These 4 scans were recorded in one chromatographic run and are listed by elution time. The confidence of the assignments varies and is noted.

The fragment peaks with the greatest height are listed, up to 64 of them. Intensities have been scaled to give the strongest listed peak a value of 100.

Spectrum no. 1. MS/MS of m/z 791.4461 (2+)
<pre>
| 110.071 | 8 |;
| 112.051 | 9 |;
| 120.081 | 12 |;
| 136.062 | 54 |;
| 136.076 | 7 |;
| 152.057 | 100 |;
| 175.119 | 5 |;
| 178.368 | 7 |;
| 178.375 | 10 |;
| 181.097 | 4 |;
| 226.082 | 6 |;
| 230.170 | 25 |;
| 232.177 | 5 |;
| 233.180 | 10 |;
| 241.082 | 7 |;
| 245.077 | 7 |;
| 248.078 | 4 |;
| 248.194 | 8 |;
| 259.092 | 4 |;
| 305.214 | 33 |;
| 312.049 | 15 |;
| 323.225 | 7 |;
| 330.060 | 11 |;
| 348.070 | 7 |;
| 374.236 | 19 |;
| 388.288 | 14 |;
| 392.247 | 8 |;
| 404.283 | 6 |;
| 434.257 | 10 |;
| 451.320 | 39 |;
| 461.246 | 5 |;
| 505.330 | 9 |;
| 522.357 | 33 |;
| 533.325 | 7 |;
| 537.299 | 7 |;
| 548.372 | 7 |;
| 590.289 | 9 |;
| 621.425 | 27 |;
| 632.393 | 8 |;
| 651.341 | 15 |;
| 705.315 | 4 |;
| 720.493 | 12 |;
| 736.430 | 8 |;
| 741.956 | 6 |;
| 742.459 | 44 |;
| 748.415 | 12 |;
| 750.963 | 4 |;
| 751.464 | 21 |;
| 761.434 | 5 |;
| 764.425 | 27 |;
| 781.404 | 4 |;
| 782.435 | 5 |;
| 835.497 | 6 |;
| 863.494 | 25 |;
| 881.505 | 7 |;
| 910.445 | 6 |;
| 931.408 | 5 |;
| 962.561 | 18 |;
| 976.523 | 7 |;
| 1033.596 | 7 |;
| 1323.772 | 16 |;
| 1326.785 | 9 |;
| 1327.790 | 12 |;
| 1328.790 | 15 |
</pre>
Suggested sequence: (tmtpro)-S(ph)YNLVVAK(tmtpro) (confidence 0.99)
Marked peaks:
<pre>
| 110.071 | 8 | = unassigned;
| 112.051 | 9 | = unassigned;
| 120.081 | 12 | = unassigned;
| 136.062 | 54 | = unassigned;
| 136.076 | 7 | = imm Y;
| 152.057 | 100 | = unassigned;
| 175.119 | 5 | = unassigned;
| 178.368 | 7 | = unassigned;
| 178.375 | 10 | = unassigned;
| 181.097 | 4 | = unassigned;
| 226.082 | 6 | = unassigned;
| 230.170 | 25 | = unassigned;
| 232.177 | 5 | = unassigned;
| 233.180 | 10 | = unassigned;
| 241.082 | 7 | = unassigned;
| 245.077 | 7 | = unassigned;
| 248.078 | 4 | = unassigned;
| 248.194 | 8 | = unassigned;
| 259.092 | 4 | = unassigned;
| 305.214 | 33 | = cleaved tag;
| 312.049 | 15 | = unassigned;
| 323.225 | 7 | = unassigned;
| 330.060 | 11 | = unassigned;
| 348.070 | 7 | = unassigned;
| 374.236 | 19 | = unassigned;
| 388.288 | 14 | = unassigned;
| 392.247 | 8 | = unassigned;
| 404.283 | 6 | = unassigned;
| 434.257 | 10 | = unassigned;
| 451.320 | 39 | = y1;
| 461.246 | 5 | = unassigned;
| 505.330 | 9 | = y2-17;
| 522.357 | 33 | = y2;
| 533.325 | 7 | = unassigned;
| 537.299 | 7 | = b2-98;
| 548.372 | 7 | = unassigned;
| 590.289 | 9 | = unassigned;
| 621.425 | 27 | = y3;
| 632.393 | 8 | = unassigned;
| 651.341 | 15 | = b3-98;
| 705.315 | 4 | = unassigned;
| 720.493 | 12 | = y4;
| 736.430 | 8 | = unassigned;
| 741.956 | 6 | = unassigned;
| 742.459 | 44 | = p-98^2+;
| 748.415 | 12 | = unassigned;
| 750.963 | 4 | = unassigned;
| 751.464 | 21 | = unassigned;
| 761.434 | 5 | = unassigned;
| 764.425 | 27 | = b4-98;
| 781.404 | 4 | = unassigned;
| 782.435 | 5 | = p-18^2+;
| 835.497 | 6 | = unassigned;
| 863.494 | 25 | = b5-98;
| 881.505 | 7 | = unassigned;
| 910.445 | 6 | = unassigned;
| 931.408 | 5 | = unassigned;
| 962.561 | 18 | = b6-98;
| 976.523 | 7 | = unassigned;
| 1033.596 | 7 | = b7-98;
| 1323.772 | 16 | = unassigned;
| 1326.785 | 9 | = unassigned;
| 1327.790 | 12 | = unassigned;
| 1328.790 | 15 | = unassigned
</pre>

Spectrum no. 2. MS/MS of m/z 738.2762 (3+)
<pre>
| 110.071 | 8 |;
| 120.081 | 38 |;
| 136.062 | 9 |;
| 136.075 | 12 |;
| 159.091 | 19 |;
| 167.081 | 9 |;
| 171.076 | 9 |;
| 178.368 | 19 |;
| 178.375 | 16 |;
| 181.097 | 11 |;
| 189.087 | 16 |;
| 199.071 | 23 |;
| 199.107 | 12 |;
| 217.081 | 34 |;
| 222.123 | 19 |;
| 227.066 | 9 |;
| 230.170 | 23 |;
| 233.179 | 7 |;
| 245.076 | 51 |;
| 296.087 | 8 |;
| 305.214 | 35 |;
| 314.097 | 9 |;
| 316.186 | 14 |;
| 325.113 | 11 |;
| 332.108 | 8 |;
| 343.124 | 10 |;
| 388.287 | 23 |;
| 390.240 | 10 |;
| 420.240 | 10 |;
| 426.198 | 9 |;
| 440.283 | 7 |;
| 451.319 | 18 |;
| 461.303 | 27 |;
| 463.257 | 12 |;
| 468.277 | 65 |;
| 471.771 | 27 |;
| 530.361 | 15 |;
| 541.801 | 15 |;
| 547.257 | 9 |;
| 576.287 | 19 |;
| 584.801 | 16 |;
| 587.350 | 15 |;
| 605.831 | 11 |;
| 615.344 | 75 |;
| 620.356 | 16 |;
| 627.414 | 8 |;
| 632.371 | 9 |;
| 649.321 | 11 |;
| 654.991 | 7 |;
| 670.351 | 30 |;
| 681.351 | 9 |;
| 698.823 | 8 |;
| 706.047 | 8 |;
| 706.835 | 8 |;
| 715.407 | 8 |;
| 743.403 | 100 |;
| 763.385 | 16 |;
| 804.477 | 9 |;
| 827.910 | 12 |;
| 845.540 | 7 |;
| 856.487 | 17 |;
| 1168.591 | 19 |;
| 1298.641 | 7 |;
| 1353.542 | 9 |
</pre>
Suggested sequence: (tmtpro)-YFQIS(ph)QDEDGSES(ph)ED (confidence 0.65) or (tmtpro)-YFQIS(ph)QDEDGS(ph)ESED (confidence 0.25)
The site of the modification is ambiguous.
Marked peaks for the leading candidate:
<pre>
| 110.071 | 8 | = unassigned;
| 120.081 | 38 | = imm F;
| 136.062 | 9 | = unassigned;
| 136.075 | 12 | = imm Y;
| 159.091 | 19 | = unassigned;
| 167.081 | 9 | = unassigned;
| 171.076 | 9 | = unassigned;
| 178.368 | 19 | = unassigned;
| 178.375 | 16 | = unassigned;
| 181.097 | 11 | = unassigned;
| 189.087 | 16 | = unassigned;
| 199.071 | 23 | = unassigned;
| 199.107 | 12 | = unassigned;
| 217.081 | 34 | = unassigned;
| 222.123 | 19 | = unassigned;
| 227.066 | 9 | = unassigned;
| 230.170 | 23 | = unassigned;
| 233.179 | 7 | = unassigned;
| 245.076 | 51 | = y2-18;
| 296.087 | 8 | = unassigned;
| 305.214 | 35 | = cleaved tag;
| 314.097 | 9 | = unassigned;
| 316.186 | 14 | = unassigned;
| 325.113 | 11 | = unassigned;
| 332.108 | 8 | = y3-98;
| 343.124 | 10 | = unassigned;
| 388.287 | 23 | = unassigned;
| 390.240 | 10 | = unassigned;
| 420.240 | 10 | = unassigned;
| 426.198 | 9 | = unassigned;
| 440.283 | 7 | = a1;
| 451.319 | 18 | = unassigned;
| 461.303 | 27 | = unassigned;
| 463.257 | 12 | = unassigned;
| 468.277 | 65 | = b1;
| 471.771 | 27 | = unassigned;
| 530.361 | 15 | = unassigned;
| 541.801 | 15 | = unassigned;
| 547.257 | 9 | = unassigned;
| 576.287 | 19 | = unassigned;
| 584.801 | 16 | = unassigned;
| 587.350 | 15 | = a2;
| 605.831 | 11 | = unassigned;
| 615.344 | 75 | = b2;
| 620.356 | 16 | = unassigned;
| 627.414 | 8 | = unassigned;
| 632.371 | 9 | = unassigned;
| 649.321 | 11 | = unassigned;
| 654.991 | 7 | = unassigned;
| 670.351 | 30 | = unassigned;
| 681.351 | 9 | = unassigned;
| 698.823 | 8 | = unassigned;
| 706.047 | 8 | = unassigned;
| 706.835 | 8 | = unassigned;
| 715.407 | 8 | = a3;
| 743.403 | 100 | = b3;
| 763.385 | 16 | = unassigned;
| 804.477 | 9 | = unassigned;
| 827.910 | 12 | = unassigned;
| 845.540 | 7 | = unassigned;
| 856.487 | 17 | = b4;
| 1168.591 | 19 | = b7-98;
| 1298.641 | 7 | = unassigned;
| 1353.542 | 9 | = unassigned
</pre>

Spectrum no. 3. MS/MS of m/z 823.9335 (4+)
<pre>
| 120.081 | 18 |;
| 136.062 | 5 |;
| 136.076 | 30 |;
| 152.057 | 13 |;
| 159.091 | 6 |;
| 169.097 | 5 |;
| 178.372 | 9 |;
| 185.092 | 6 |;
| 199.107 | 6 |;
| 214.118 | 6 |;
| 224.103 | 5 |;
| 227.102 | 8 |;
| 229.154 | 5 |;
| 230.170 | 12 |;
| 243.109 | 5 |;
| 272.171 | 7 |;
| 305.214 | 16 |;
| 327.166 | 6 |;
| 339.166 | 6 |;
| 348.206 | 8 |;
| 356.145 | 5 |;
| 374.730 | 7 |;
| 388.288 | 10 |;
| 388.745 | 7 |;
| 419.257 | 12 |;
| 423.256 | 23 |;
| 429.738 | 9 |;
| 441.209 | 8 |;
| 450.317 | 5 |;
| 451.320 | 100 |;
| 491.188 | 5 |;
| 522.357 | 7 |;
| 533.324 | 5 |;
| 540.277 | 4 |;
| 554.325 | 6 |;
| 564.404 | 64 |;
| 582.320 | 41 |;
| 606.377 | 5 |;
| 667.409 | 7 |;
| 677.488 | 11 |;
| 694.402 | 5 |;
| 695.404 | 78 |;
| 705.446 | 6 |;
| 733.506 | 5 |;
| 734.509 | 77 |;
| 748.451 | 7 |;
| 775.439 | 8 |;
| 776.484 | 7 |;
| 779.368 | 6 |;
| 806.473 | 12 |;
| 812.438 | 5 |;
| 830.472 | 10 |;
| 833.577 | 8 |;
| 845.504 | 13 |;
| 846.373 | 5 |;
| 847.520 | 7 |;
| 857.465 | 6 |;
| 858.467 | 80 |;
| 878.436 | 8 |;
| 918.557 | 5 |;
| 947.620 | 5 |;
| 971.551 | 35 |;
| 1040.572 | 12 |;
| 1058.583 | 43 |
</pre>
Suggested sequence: (tmtpro)-NYLYLSPSGNTS(ph)PPGSPTQNVGLLK(tmtpro) (confidence 0.65) or (tmtpro)-NYLYLSPSGNTSPPGS(ph)PTQNVGLLK(tmtpro) (confidence 0.10) or (tmtpro)-NYLYLSPS(ph)GNTSPPGSPTQNVGLLK(tmtpro) (confidence 0.10) or (tmtpro)-NYLYLSPSGNT(ph)SPPGSPTQNVGLLK(tmtpro) (confidence 0.05)
The site of the modification is ambiguous.
Marked peaks for the leading candidate:
<pre>
| 120.081 | 18 | = unassigned;
| 136.062 | 5 | = unassigned;
| 136.076 | 30 | = imm Y;
| 152.057 | 13 | = unassigned;
| 159.091 | 6 | = unassigned;
| 169.097 | 5 | = unassigned;
| 178.372 | 9 | = unassigned;
| 185.092 | 6 | = int SP;
| 199.107 | 6 | = int PT;
| 214.118 | 6 | = int NV;
| 224.103 | 5 | = unassigned;
| 227.102 | 8 | = unassigned;
| 229.154 | 5 | = unassigned;
| 230.170 | 12 | = unassigned;
| 243.109 | 5 | = int QN;
| 272.171 | 7 | = unassigned;
| 305.214 | 16 | = cleaved tag;
| 327.166 | 6 | = int PTQ;
| 339.166 | 6 | = int PPGS;
| 348.206 | 8 | = unassigned;
| 356.145 | 5 | = unassigned;
| 374.730 | 7 | = unassigned;
| 388.288 | 10 | = unassigned;
| 388.745 | 7 | = unassigned;
| 419.257 | 12 | = b1;
| 423.256 | 23 | = unassigned;
| 429.738 | 9 | = unassigned;
| 441.209 | 8 | = int PTQN;
| 450.317 | 5 | = unassigned;
| 451.320 | 100 | = y1;
| 491.188 | 5 | = unassigned;
| 522.357 | 7 | = unassigned;
| 533.324 | 5 | = unassigned;
| 540.277 | 4 | = int PTQNV;
| 554.325 | 6 | = a2;
| 564.404 | 64 | = y2;
| 582.320 | 41 | = b2;
| 606.377 | 5 | = unassigned;
| 667.409 | 7 | = a3;
| 677.488 | 11 | = y3;
| 694.402 | 5 | = unassigned;
| 695.404 | 78 | = b3;
| 705.446 | 6 | = unassigned;
| 733.506 | 5 | = unassigned;
| 734.509 | 77 | = y4;
| 748.451 | 7 | = unassigned;
| 775.439 | 8 | = unassigned;
| 776.484 | 7 | = unassigned;
| 779.368 | 6 | = unassigned;
| 806.473 | 12 | = y13^2+;
| 812.438 | 5 | = unassigned;
| 830.472 | 10 | = a4;
| 833.577 | 8 | = y5;
| 845.504 | 13 | = unassigned;
| 846.373 | 5 | = unassigned;
| 847.520 | 7 | = unassigned;
| 857.465 | 6 | = unassigned;
| 858.467 | 80 | = b4;
| 878.436 | 8 | = unassigned;
| 918.557 | 5 | = unassigned;
| 947.620 | 5 | = y6;
| 971.551 | 35 | = b5;
| 1040.572 | 12 | = b6-18;
| 1058.583 | 43 | = b6
</pre>

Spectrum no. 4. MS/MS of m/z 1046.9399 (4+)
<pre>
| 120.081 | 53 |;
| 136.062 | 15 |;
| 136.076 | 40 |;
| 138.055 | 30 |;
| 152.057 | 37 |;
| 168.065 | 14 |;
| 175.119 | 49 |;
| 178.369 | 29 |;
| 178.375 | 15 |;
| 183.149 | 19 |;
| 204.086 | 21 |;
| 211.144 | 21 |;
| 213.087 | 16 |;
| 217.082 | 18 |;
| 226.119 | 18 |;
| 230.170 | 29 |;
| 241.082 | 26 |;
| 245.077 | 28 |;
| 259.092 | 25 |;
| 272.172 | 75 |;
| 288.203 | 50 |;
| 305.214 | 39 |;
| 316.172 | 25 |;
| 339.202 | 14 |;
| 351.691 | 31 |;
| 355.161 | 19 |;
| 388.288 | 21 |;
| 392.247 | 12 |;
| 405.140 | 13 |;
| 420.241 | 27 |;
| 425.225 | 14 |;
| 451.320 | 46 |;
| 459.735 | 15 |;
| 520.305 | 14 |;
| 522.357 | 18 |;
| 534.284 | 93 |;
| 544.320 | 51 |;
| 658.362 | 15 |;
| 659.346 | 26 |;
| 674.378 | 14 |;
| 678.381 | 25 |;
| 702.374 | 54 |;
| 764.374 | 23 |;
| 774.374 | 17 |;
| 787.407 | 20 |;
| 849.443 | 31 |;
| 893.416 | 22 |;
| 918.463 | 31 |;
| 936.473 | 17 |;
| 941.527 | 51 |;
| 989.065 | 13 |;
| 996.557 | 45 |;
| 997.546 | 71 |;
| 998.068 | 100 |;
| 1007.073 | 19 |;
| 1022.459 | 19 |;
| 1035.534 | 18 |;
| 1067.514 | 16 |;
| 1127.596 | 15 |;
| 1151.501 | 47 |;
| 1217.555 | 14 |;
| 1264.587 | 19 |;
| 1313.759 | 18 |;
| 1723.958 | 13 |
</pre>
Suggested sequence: (tmtpro)-SQEDEEEISTS(ph)PGVSEFVSDAFDTC(cam)S(ph)LNQEDLR (confidence 0.25) or (tmtpro)-SQEDEEEISTS(ph)PGVSEFVSDAFDT(ph)C(cam)SLNQEDLR (confidence 0.15) or (tmtpro)-SQEDEEEISTSPGVSEFVS(ph)DAFDTC(cam)S(ph)LNQEDLR (confidence 0.05) or (tmtpro)-SQEDEEEIS(ph)TSPGVSEFVSDAFDTC(cam)S(ph)LNQEDLR (confidence 0.05) or something else (confidence 0.50)
The site of the modification is ambiguous.
Marked peaks for the leading candidate:
<pre>
| 120.081 | 53 | = imm F;
| 136.062 | 15 | = unassigned;
| 136.076 | 40 | = unassigned;
| 138.055 | 30 | = unassigned;
| 152.057 | 37 | = unassigned;
| 168.065 | 14 | = unassigned;
| 175.119 | 49 | = y1;
| 178.369 | 29 | = unassigned;
| 178.375 | 15 | = unassigned;
| 183.149 | 19 | = unassigned;
| 204.086 | 21 | = unassigned;
| 211.144 | 21 | = unassigned;
| 213.087 | 16 | = unassigned;
| 217.082 | 18 | = unassigned;
| 226.119 | 18 | = unassigned;
| 230.170 | 29 | = unassigned;
| 241.082 | 26 | = unassigned;
| 245.077 | 28 | = unassigned;
| 259.092 | 25 | = unassigned;
| 272.172 | 75 | = unassigned;
| 288.203 | 50 | = y2;
| 305.214 | 39 | = cleaved tag;
| 316.172 | 25 | = unassigned;
| 339.202 | 14 | = unassigned;
| 351.691 | 31 | = unassigned;
| 355.161 | 19 | = unassigned;
| 388.288 | 21 | = unassigned;
| 392.247 | 12 | = b1;
| 405.140 | 13 | = unassigned;
| 420.241 | 27 | = unassigned;
| 425.225 | 14 | = unassigned;
| 451.320 | 46 | = unassigned;
| 459.735 | 15 | = unassigned;
| 520.305 | 14 | = b2;
| 522.357 | 18 | = unassigned;
| 534.284 | 93 | = unassigned;
| 544.320 | 51 | = unassigned;
| 658.362 | 15 | = unassigned;
| 659.346 | 26 | = unassigned;
| 674.378 | 14 | = unassigned;
| 678.381 | 25 | = unassigned;
| 702.374 | 54 | = unassigned;
| 764.374 | 23 | = b4;
| 774.374 | 17 | = y6;
| 787.407 | 20 | = unassigned;
| 849.443 | 31 | = unassigned;
| 893.416 | 22 | = b5;
| 918.463 | 31 | = unassigned;
| 936.473 | 17 | = unassigned;
| 941.527 | 51 | = unassigned;
| 989.065 | 13 | = unassigned;
| 996.557 | 45 | = unassigned;
| 997.546 | 71 | = unassigned;
| 998.068 | 100 | = unassigned;
| 1007.073 | 19 | = unassigned;
| 1022.459 | 19 | = b6;
| 1035.534 | 18 | = unassigned;
| 1067.514 | 16 | = unassigned;
| 1127.596 | 15 | = unassigned;
| 1151.501 | 47 | = b7;
| 1217.555 | 14 | = y10-98;
| 1264.587 | 19 | = b8;
| 1313.759 | 18 | = unassigned;
| 1723.958 | 13 | = unassigned
</pre>

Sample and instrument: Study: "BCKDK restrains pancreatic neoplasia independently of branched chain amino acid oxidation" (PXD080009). The sample derives from Mus musculus. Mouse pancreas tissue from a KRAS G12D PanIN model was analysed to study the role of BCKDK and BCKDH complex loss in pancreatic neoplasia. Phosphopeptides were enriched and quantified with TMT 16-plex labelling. Sample conditions: material: pancreas tissue; extract: phosphopeptide enrichment (Fe-NTA). Digestion enzyme: trypsin. Instrument: Orbitrap Fusion Lumos; fragmentation: HCD.